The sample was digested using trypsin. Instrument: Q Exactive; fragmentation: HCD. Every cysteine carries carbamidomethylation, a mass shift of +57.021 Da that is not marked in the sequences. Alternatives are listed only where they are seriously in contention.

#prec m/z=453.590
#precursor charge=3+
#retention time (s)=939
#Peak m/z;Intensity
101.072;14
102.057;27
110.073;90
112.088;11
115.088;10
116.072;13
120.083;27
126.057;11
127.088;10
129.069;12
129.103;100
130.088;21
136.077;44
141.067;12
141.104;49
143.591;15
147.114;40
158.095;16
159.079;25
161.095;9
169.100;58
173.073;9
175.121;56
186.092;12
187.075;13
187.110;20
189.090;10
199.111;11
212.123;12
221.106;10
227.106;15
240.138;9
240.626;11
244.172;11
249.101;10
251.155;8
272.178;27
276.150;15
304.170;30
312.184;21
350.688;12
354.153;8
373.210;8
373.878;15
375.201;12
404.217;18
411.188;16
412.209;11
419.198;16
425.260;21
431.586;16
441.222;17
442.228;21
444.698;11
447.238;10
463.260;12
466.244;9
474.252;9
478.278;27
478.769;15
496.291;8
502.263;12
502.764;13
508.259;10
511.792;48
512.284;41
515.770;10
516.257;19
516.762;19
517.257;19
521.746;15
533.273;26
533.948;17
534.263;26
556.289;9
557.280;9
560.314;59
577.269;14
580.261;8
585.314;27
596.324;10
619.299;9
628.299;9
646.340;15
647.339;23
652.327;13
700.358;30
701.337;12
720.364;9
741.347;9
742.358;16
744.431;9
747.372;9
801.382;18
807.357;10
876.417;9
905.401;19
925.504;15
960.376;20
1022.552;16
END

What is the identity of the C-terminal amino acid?
Lysine (K).

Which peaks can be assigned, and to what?
102.057 = imm(E) | 129.103 = y1-H2O | 130.088 = y1-NH3 | 141.104 = a2 | 147.114 = y1 | 169.100 = b2 | 187.110 = y3^2+ | 240.138 = b3 | 276.150 = y2 | 350.688 = y6^2+ | 373.210 = y3 | 373.878 = y10^3+ | 463.260 = y8^2+ | 474.252 = y4 | 511.792 = y9^2+ | 560.314 = y10^2+ | 700.358 = y6 | 925.504 = y8 | 1022.552 = y9

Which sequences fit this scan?
APAPPPKPETPEK
Est. probability: 99%